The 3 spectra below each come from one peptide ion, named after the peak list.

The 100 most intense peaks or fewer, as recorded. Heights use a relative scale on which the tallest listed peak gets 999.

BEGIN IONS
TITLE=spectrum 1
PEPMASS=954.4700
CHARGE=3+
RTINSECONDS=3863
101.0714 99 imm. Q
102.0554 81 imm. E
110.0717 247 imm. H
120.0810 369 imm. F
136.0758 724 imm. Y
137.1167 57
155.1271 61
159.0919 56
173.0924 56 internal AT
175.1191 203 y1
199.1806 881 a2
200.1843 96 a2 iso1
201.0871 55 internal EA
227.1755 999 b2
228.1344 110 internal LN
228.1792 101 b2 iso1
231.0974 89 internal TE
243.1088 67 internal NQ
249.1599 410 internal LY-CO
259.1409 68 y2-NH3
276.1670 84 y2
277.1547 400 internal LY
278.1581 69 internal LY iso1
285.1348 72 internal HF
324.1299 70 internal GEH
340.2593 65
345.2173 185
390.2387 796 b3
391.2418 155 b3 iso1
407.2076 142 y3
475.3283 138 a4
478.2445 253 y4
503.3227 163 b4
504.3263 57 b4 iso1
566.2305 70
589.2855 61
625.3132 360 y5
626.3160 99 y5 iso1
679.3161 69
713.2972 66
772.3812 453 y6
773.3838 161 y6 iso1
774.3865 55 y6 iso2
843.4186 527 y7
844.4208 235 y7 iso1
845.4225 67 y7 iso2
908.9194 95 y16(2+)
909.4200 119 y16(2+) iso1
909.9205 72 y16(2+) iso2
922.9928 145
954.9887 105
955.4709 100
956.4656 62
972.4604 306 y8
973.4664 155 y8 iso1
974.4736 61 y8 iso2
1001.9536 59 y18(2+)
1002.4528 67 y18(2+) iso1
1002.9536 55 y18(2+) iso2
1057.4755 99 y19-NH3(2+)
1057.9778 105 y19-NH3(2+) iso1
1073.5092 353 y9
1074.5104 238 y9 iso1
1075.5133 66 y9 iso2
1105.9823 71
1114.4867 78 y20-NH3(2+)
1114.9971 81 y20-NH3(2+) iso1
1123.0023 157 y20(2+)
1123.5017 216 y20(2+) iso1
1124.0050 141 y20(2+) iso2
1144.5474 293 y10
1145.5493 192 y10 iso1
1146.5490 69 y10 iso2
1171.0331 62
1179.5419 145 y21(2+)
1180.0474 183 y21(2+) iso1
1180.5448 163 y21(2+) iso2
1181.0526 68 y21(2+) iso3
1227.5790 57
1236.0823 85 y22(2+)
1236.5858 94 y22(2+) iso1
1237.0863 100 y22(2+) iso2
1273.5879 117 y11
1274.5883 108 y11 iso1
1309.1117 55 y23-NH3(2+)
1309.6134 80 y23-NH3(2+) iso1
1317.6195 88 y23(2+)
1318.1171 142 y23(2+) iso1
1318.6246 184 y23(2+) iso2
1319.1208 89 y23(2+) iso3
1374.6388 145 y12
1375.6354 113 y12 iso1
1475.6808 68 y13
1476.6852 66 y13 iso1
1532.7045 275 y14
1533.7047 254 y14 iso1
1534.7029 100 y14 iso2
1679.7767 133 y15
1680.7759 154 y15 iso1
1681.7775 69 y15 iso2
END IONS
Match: ILYLLNQGEHFGTTEATEAFFAMTR as its M+1 isotope
Est. probability: 90%
Lower-ranked matches: none close
Intensity explained: 92%; Organism: Homo sapiens

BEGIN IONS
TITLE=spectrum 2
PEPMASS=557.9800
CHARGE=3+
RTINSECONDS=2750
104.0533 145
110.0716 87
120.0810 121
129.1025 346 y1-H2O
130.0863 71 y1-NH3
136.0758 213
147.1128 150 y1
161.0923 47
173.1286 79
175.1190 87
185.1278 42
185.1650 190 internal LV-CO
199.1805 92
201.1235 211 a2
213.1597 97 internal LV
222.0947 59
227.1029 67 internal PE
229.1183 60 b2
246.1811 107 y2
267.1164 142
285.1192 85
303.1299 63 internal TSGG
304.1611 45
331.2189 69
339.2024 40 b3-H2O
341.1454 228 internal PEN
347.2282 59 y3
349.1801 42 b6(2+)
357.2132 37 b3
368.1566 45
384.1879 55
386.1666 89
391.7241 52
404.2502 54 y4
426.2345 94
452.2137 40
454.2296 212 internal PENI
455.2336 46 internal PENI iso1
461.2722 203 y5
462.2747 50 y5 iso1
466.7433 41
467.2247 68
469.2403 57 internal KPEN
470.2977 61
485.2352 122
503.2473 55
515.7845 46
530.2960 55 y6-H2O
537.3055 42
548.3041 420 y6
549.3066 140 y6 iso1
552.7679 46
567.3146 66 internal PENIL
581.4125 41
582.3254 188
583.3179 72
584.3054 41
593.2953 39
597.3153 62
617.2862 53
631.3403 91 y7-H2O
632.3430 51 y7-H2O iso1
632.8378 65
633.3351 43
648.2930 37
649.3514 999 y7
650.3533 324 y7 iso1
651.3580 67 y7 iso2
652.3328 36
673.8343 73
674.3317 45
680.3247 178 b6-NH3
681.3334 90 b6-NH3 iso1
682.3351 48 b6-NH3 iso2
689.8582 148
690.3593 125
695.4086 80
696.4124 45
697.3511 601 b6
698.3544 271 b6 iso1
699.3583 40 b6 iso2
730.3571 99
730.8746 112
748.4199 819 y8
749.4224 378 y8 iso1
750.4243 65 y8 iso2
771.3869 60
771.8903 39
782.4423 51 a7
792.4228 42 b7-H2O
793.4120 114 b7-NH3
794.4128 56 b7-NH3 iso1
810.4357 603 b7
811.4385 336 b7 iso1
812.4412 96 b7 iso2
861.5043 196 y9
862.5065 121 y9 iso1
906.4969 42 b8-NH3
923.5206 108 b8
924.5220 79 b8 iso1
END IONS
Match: DLKPENILVTSGGTVK as its M+1 isotope
Est. probability: 90%
Lower-ranked matches: none close
Intensity explained: 71%; Organism: Homo sapiens

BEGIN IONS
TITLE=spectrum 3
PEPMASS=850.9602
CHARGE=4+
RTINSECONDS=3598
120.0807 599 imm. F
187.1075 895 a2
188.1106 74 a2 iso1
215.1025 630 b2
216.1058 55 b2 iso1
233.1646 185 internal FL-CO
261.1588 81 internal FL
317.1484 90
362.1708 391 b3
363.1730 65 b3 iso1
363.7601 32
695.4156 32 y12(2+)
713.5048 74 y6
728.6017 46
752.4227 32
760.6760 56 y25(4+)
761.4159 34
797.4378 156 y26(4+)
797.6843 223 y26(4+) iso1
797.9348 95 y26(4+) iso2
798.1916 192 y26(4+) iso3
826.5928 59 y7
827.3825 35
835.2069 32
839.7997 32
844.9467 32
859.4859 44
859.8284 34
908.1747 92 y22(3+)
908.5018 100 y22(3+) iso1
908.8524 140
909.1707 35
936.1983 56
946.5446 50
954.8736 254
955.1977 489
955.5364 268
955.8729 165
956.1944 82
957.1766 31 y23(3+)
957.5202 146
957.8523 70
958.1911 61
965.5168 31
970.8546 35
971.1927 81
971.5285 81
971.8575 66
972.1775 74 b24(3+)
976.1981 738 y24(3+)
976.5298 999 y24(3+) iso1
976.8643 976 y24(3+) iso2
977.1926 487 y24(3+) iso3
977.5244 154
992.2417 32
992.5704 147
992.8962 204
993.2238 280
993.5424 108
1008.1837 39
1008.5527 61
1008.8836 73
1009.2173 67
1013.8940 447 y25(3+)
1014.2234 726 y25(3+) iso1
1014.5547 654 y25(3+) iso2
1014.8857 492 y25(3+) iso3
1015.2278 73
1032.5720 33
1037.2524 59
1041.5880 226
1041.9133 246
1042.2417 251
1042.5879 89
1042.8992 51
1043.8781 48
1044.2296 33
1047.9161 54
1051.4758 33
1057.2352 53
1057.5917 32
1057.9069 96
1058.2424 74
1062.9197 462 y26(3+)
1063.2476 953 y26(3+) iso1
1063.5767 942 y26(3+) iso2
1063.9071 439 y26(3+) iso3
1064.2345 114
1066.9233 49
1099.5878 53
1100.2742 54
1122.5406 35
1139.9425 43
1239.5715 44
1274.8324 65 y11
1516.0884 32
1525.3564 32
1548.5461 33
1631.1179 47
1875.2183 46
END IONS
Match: DVFLGM[+15.9949]FLYEYARRHPDYSVVLLLRLAK
Est. probability: 90%
Lower-ranked matches: none close
Intensity explained: 69%; Organism: Homo sapiens

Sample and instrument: Source species: Homo sapiens. The digestion used trypsin. Fragmentation was done with HCD.